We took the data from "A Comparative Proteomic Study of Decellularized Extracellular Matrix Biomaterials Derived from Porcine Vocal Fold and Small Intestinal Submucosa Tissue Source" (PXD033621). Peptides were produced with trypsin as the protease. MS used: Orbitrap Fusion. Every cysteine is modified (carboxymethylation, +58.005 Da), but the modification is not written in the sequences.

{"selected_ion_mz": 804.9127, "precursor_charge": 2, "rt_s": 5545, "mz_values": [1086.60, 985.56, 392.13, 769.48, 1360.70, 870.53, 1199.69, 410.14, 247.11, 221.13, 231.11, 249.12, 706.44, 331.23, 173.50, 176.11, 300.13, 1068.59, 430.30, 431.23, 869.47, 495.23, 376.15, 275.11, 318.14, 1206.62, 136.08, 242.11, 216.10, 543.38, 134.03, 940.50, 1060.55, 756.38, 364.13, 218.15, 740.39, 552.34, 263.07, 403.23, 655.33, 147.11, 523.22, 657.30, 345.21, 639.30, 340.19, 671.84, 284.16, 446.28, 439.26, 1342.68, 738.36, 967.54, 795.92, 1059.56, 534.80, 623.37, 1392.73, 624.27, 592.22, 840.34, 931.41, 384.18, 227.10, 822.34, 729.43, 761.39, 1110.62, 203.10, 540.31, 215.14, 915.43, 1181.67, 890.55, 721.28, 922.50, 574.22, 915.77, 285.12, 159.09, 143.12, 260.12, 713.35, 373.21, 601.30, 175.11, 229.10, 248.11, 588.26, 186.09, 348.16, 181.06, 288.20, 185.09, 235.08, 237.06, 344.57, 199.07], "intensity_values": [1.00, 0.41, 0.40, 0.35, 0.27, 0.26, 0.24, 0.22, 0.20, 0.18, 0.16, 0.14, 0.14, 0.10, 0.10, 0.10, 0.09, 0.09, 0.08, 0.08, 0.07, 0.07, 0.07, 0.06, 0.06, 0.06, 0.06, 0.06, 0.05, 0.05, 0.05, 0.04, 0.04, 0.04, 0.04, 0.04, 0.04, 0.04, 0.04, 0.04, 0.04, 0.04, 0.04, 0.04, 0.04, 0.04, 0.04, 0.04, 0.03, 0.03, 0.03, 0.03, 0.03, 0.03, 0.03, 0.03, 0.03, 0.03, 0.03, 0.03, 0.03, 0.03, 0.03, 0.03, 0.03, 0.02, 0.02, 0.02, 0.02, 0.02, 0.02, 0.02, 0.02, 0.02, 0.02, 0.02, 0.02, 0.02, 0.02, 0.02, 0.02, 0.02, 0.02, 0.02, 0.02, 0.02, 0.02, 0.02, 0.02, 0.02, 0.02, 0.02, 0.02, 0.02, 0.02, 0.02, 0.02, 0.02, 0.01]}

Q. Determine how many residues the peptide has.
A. 14 residues long.

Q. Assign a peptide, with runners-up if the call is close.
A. FTCITDTPEIVLAK
Assignment confidence: 99%

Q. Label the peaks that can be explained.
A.
147.11 y1
215.14 internal-IT
218.15 y2
221.13 a2
227.10 internal-PE
231.11 b2-H2O
235.08 internal-TC-CO
247.11 internal-CI-CO
249.12 b2
263.07 internal-TC
275.11 internal-CI
331.23 y3
340.19 internal-PEI
376.15 internal-TCI
392.13 b3-H2O
410.14 b3
430.30 y4
439.26 internal-PEIV
495.23 a4
523.22 b4
534.80 y10-H2O²⁺
543.38 y5
552.34 internal-PEIVL
623.37 internal-PEIVLA
624.27 b5
671.84 y12-H2O²⁺
769.48 y7
822.34 b7-H2O
840.34 b7
870.53 y8
967.54 y9-H2O
985.56 y9
1068.59 y10-H2O
1086.60 y10
1199.69 y11
1360.70 y12

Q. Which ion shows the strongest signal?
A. m/z 1086.60 is due to y10, that is, the last 10 residues (TDTPEIVLAK), charge 1+.

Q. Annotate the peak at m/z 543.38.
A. The m/z 543.38 peak is y5, meaning the last 5 residues (IVLAK), charge 1+.

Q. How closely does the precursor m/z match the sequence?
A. Referenced to the computed m/z of 804.9131, the error is -0.5 ppm.

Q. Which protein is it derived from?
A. Nebulin isoform 3 (A0A481BBQ7), residues 3156 to 3169; number of other genes with the same peptide: 43.